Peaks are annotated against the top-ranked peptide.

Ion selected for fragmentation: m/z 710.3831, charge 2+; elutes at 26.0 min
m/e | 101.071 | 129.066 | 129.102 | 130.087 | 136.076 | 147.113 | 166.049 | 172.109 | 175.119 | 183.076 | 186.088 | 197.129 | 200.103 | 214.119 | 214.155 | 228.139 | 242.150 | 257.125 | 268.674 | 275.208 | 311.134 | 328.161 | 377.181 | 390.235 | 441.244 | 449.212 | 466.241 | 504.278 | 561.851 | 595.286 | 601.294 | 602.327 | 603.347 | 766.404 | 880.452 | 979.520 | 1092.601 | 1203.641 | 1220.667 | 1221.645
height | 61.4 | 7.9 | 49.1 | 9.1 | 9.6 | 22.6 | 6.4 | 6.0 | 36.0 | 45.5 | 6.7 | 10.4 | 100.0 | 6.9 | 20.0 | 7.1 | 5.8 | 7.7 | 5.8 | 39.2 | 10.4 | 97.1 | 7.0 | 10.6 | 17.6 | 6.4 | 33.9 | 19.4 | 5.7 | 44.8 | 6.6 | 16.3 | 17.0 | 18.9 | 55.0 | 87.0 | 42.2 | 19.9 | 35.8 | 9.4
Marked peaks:
- imm(Q), 101.071
- y1-H2O, 129.102
- y1-NH3, 130.087
- imm(Y), 136.076
- y1, 147.113
- a2, 172.109
- b2-NH3, 183.076
- b2, 200.103
- internal VN, 214.119
- internal QI-CO, 214.155
- internal QI, 242.150
- internal QQ, 257.125
- y2, 275.208
- b3-NH3, 311.134
- b3, 328.161
- internal VNY, 377.181
- y3, 390.235
- b4, 441.244
- y4, 504.278
- y10-NH3++, 602.327
- y5, 603.347
- y6, 766.404
- y7, 880.452
- y8, 979.520
- y9, 1092.601
- y10-NH3, 1203.641
- y10, 1220.667
Top candidate: AQQIVNYVNDKK (99%)
Modified residues: none | Chemical formula: C62H102N18O20 | Theoretical neutral mass: 1418.7518 Da | Precursor mass error: -0.1 ppm | Explained intensity: 82% | Bond coverage: 10 of 11 | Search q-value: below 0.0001 | Source protein: Protein translocase subunit SecD (secD, Q1D3B6) | Taxon: Myxococcus xanthus | Residues the ladder does not order: A1-Q2

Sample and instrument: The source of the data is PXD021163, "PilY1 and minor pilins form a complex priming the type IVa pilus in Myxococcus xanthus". Source organism: Myxococcus xanthus DK 1622. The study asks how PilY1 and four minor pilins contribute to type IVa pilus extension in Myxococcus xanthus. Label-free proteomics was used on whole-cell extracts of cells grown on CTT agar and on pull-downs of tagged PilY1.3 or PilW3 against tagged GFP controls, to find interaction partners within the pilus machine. The digest was prepared with trypsin. Tandem mass spectra were obtained on Q Exactive.